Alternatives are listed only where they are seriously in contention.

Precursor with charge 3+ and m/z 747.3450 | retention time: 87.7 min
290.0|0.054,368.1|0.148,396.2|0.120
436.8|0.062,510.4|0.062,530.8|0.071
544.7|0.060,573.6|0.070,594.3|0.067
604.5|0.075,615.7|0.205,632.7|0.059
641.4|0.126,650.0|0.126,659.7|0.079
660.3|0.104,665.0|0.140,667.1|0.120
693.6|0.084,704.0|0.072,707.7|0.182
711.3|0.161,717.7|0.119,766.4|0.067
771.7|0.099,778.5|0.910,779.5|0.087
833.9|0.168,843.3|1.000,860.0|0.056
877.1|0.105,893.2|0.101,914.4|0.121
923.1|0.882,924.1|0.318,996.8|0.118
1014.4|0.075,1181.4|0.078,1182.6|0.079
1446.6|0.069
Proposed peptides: {"(fo)-YGFC(cam)EAADQFHVLDEVRR": "low, 40%", "another sequence or form": "low, 60%"}
Peak identities: y10²⁺ (650.0); y11²⁺ (707.7); y13²⁺ (778.5); y14²⁺ (843.3); y15²⁺ (923.1); y15³⁺ (615.7); y16²⁺ (996.8); y16³⁺ (665.0); b3 (396.2); y14-H2O²⁺ (833.9); a3 (368.1)

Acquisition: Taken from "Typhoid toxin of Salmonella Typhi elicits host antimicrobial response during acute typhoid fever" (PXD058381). The sample was sourced from Homo sapiens. Sample conditions: material: blood plasma, immunodepleted of 14 abundant proteins. Proteolysis was carried out with trypsin. How were the spectra acquired? On LTQ Orbitrap Elite, using CID. Fragment tolerance: 0.5 m/z.